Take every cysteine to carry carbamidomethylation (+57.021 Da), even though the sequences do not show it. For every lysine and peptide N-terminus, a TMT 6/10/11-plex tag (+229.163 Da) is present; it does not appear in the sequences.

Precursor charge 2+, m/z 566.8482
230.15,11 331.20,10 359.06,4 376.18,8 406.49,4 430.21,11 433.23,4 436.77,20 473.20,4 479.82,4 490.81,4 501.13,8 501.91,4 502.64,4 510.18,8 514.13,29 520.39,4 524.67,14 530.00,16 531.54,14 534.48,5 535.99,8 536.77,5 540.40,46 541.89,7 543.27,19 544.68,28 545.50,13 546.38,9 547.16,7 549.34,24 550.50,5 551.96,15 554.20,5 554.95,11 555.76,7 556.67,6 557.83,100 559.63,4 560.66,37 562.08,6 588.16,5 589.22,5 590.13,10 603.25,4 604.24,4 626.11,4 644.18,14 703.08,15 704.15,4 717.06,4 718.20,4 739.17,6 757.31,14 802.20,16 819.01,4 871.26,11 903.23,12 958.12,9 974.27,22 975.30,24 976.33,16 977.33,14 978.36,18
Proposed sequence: TVLTLNSR
Conf.: 0.99
Modifications: only the fixed ones; Monoisotopic mass: 1131.6815 Da; Error: +0.3 ppm; Backbone bonds with an ion: 6 of 7; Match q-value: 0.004; Protein's organism: Mus musculus; Observed mass: 1131.682 Da; Stretches of unproven order: S7-R8
Fragment assignments: 376.18 -> y3, 590.13 -> y5, 703.08 -> y6, 802.20 -> y7, 331.20 -> b1, 430.21 -> b2, 543.27 -> b3, 644.18 -> b4, 757.31 -> b5, 871.26 -> b6, 359.06 -> y3-NH3, 626.11 -> b4-H2O, 739.17 -> b5-H2O, 557.83 -> parent-H2O²⁺, 704.15 -> y6+i

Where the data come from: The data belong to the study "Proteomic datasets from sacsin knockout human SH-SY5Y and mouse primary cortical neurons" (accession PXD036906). Organism: Mus musculus. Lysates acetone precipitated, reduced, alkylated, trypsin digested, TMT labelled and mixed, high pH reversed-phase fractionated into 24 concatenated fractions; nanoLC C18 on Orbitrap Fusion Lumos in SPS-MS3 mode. The proteins had been digested by trypsin. Note that fragmentation was by CID. Fragment m/z values are accurate only to about 0.5.